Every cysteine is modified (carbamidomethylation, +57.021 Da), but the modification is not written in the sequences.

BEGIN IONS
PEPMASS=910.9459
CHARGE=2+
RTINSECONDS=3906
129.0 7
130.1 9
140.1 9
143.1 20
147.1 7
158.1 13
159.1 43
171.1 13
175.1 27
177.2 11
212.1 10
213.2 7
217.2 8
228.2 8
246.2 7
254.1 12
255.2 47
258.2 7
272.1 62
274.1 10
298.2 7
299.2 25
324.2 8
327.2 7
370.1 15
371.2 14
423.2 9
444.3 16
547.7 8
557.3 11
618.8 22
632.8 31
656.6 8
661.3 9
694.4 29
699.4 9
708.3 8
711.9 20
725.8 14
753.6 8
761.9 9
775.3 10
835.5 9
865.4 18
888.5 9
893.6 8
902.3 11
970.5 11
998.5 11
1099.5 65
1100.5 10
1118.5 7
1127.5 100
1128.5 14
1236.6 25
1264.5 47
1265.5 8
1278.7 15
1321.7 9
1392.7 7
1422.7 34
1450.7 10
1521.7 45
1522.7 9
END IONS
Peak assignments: no assignments
ID: not identified
Measured neutral mass: 1819.877 Da

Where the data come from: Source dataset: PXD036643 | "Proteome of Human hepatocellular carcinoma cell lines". Species: Homo sapiens. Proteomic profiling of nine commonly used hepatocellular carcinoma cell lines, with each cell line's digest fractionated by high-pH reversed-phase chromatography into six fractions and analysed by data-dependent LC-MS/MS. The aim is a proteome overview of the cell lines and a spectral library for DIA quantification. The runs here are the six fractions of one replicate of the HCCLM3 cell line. The sample: run type: fraction series; strain: HCCLM3; material: cultured cells; health: hepatocellular carcinoma; medium: DMEM with 10% fetal bovine serum; extract: whole-cell lysate tryptic peptides, high-pH reversed-phase fractionated; fraction: 1. Digestion protease: trypsin. These are HCD spectra acquired on Q Exactive HF. MS2 resolution: low (0.5 m/z tolerance).